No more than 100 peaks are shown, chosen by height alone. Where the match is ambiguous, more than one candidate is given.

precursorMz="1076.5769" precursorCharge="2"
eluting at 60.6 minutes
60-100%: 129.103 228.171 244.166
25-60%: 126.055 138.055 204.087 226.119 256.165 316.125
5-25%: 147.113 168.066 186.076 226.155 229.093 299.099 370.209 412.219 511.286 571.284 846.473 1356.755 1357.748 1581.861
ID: (cam)-VVNNSPQPQSVVFDVQIPK
Confidence in the match: low
Observed mass: 2151.139 Da
Fragment matches: 129.103 (a1), 147.113 (y1), 226.119 (internal PQ), 226.155 (y2-H2O), 228.171 (a2), 229.093 (internal NN), 244.166 (y2), 256.165 (b2), 316.125 (internal NNS), 370.209 (b3), 412.219 (internal PQSV), 511.286 (internal PQSVV), 571.284 (b5), 846.473 (y7), 1356.755 (y12), 1357.748 (y12 isotope), 1581.861 (y14)

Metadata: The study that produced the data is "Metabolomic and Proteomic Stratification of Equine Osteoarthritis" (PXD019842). The sample analysed here came from Equus caballus. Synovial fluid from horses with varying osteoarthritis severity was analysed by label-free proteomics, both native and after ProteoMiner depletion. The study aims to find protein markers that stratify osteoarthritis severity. Sample conditions: material: synovial fluid; extract: ProteoMiner depleted. Enzymatic digestion was performed using trypsin. MS/MS acquired on Q Exactive.